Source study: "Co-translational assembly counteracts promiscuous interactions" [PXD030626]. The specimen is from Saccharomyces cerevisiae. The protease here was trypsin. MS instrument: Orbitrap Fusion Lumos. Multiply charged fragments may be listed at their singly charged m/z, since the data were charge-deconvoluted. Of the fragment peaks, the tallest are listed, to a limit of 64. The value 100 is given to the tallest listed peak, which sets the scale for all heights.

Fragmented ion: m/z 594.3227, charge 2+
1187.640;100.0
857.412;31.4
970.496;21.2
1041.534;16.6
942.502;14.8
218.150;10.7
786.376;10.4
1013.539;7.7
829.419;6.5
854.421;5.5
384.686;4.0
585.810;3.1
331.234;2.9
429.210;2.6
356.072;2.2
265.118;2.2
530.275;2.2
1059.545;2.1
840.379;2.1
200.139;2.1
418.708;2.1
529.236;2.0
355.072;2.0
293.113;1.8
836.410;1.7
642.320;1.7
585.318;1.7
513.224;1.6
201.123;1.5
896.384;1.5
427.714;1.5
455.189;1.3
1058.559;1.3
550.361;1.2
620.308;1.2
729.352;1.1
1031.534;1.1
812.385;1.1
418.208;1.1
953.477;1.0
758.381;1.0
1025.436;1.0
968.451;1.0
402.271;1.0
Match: RNEELSGALAK
Probability: 99%
Formula: C49H86N16O18
Monoisotopic mass: 1186.6306 Da
Matched intensity: 87%
Cleavages seen: 8 of 10
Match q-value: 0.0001
Observed mass: 1186.631 Da
Peak annotations: 200.139 is y2-H2O, 201.123 is y2-NH3, 218.150 is y2, 331.234 is y3, 384.686 is b7-H2O++, 402.271 is y4, 429.210 is b8++, 529.236 is b4, 585.318 is p-H2O++, 585.810 is p-NH3++, 642.320 is b5, 729.352 is b6, 758.381 is a7, 786.376 is b7, 829.419 is a8, 840.379 is b8-NH3, 857.412 is b8, 942.502 is a9, 953.477 is b9-NH3, 970.496 is b9, 1013.539 is a10, 1031.534 is y10, 1041.534 is b10, 1187.640 is p